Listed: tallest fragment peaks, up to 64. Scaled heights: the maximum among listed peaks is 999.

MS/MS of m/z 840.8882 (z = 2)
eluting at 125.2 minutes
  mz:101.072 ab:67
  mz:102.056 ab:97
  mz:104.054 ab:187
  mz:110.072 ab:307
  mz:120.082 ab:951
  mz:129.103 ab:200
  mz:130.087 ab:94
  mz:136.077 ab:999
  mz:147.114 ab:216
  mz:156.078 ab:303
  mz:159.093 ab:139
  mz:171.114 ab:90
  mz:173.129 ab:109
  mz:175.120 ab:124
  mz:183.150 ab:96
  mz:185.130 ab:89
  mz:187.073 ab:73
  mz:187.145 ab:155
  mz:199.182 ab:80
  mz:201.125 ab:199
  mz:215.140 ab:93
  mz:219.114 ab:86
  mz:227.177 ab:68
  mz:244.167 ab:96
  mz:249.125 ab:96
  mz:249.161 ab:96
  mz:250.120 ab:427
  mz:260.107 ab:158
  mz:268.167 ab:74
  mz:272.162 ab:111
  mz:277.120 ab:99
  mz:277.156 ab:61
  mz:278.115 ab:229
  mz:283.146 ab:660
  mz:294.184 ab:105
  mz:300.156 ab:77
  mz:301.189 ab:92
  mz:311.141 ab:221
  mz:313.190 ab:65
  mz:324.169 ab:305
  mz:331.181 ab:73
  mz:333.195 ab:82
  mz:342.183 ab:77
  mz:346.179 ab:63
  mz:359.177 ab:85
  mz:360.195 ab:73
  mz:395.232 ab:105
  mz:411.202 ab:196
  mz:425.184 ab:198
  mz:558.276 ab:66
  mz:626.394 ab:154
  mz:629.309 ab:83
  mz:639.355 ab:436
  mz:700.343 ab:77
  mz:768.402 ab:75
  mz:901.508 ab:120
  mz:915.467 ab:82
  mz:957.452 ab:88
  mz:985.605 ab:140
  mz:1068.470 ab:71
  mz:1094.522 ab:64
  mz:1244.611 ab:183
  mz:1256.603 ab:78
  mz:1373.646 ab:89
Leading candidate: NYFAEVEQAAFSPAH 0.99
PTMs: none | Formula: C77H105N19O24 | Error: +2.3 ppm | Matched intensity: 54% | Measured neutral mass: 1679.762 Da | Stretches of unproven order: N1-Y2, A4-V6, E7-Q8, P13-A14
Marked peaks: 101.072 [immonium Q], 102.056 [immonium E], 110.072 [immonium H], 120.082 [immonium F], 136.077 [immonium Y], 156.078 [y1], 219.114 [internal FA], 250.120 [a2], 260.107 [b2-H2O], 278.115 [b2], 283.146 [internal YF-CO], 300.156 [internal AEV], 311.141 [internal YF], 324.169 [y3], 411.202 [y4], 425.184 [b3], 558.276 [y5], 629.309 [y6], 700.343 [y7], 957.452 [y9], 1256.603 [y12]

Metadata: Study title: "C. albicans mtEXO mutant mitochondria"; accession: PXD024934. Sample origin: Candida albicans. Sample conditions: material: isolated mitochondria; extract: FASP trypsin digest. Enzymatic digestion was performed using trypsin. Which instrument and fragmentation? LTQ Orbitrap Elite and HCD.